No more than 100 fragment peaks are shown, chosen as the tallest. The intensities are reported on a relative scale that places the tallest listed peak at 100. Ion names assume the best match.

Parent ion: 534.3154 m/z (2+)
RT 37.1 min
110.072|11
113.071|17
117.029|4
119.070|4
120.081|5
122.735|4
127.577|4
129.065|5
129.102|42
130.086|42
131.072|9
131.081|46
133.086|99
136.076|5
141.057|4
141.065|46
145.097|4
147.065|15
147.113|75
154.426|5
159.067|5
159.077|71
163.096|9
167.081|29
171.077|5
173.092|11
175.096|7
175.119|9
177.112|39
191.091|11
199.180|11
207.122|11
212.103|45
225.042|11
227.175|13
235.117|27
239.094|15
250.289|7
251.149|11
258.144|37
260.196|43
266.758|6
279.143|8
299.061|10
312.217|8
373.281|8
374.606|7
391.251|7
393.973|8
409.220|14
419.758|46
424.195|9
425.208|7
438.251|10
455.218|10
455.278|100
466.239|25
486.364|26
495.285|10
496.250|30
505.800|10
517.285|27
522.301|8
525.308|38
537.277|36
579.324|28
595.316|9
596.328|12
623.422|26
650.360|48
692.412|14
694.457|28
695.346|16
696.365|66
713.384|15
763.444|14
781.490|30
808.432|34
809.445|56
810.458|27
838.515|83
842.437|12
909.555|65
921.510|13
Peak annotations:
110.072 imm H
129.065 int AG
129.102 y(1)-H2O
130.086 y(1)-NH3
131.081 a(2)
141.065 b(2)-H2O
145.097 int TA-CO
147.113 y(1)
159.077 b(2)
173.092 int TA
199.180 int LI-CO
212.103 b(3)-H2O
227.175 int LI
251.149 int HL
260.196 y(2)
312.217 y(5)++
373.281 y(3)
391.251 y(7)++
409.220 int SAHL
419.758 y(8)++
455.278 y(9)++
486.364 y(4)
505.800 y(10)++
525.308 precursor-H2O++
623.422 y(5)
694.457 y(6)
695.346 b(8)
781.490 y(7)
808.432 b(9)
838.515 y(8)
909.555 y(9)
921.510 b(10)
Best candidate: GTAGSAHLIIK
How sure: 99%
Precursor error: +2.6 ppm
Share of listed intensity explained: 53%

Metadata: Taxonomy: Homo sapiens. How were the ions fragmented? By HCD.